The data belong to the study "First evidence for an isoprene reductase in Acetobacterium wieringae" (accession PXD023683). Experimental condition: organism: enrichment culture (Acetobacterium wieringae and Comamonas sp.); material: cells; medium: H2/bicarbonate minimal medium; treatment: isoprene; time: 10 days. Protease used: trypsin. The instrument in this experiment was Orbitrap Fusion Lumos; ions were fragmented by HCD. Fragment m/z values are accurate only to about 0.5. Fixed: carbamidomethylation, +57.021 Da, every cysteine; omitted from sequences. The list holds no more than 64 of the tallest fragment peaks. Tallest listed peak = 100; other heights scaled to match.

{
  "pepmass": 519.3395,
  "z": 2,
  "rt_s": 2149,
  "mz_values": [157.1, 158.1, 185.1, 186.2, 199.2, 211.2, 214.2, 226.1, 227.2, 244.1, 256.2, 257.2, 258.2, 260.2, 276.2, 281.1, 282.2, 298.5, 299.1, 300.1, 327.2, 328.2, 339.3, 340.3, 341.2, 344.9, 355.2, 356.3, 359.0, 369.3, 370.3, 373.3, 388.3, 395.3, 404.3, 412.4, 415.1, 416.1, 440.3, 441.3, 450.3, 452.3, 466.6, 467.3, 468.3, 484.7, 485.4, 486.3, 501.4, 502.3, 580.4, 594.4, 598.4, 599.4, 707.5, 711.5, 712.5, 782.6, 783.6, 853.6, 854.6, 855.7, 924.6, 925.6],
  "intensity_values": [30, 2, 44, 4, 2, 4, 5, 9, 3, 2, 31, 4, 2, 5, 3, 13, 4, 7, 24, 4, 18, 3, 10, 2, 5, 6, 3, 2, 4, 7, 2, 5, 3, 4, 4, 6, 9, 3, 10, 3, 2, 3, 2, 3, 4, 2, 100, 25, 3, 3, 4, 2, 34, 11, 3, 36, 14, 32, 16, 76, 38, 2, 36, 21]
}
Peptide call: IAAALLPQLK 0.99
Molecular formula: C49H88N12O12
Calculated monoisotopic mass: 1036.6645 Da
Explained intensity: 76%
Backbone bonds with an ion: 8 of 9
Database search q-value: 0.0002
Order taken from the database: L9-K10
Explained peaks: 485.4 (y4), 853.6 (y8), 185.1 (b2), 854.6 (y8 13C), 924.6 (y9), 711.5 (y6), 598.4 (y5), 782.6 (y7), 256.2 (b3), 157.1 (a2), 486.3 (y4 13C), 925.6 (y9 13C), 327.2 (b4), 783.6 (y7 13C), 712.5 (y6 13C), 599.4 (y5 13C), 440.3 (b5), 412.4 (a5), 260.2 (y2), 468.3 (y4-NH3), 580.4 (y5-H2O), 467.3 (y4-H2O), 388.3 (y3), 441.3 (b5 13C)